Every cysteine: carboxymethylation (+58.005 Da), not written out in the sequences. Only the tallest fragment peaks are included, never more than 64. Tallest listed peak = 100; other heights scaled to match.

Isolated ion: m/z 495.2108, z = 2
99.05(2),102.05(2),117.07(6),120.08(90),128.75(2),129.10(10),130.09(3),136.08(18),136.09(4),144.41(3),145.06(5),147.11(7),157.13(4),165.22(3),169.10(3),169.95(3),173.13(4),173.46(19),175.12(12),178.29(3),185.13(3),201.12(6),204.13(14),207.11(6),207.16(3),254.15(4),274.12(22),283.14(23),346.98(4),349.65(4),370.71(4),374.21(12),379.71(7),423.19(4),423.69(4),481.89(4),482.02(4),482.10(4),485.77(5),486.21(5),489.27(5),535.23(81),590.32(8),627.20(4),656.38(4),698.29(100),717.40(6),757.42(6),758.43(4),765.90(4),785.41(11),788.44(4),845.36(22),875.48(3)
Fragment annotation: y1 175.12, y3 374.21, y4 535.23, y5 698.29, y5++ 349.65, y6 845.36, y6++ 423.19, b2 145.06, b3-H2O 274.12, a2 117.07, p-H2O++ 486.21, imm F 120.08, imm Y 136.08, y6++ 13C 423.69
Putative IDs:
  GSFYCQAR, secure
Precursor error: -0.2 ppm
Matched intensity: 64%
Bonds covered: 5 of 7
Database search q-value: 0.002
Organism: Mus musculus
Neutral mass: 988.407 Da

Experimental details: Taxonomy: Mus musculus. Protease used: trypsin. Mass spectrometer used: Orbitrap Fusion.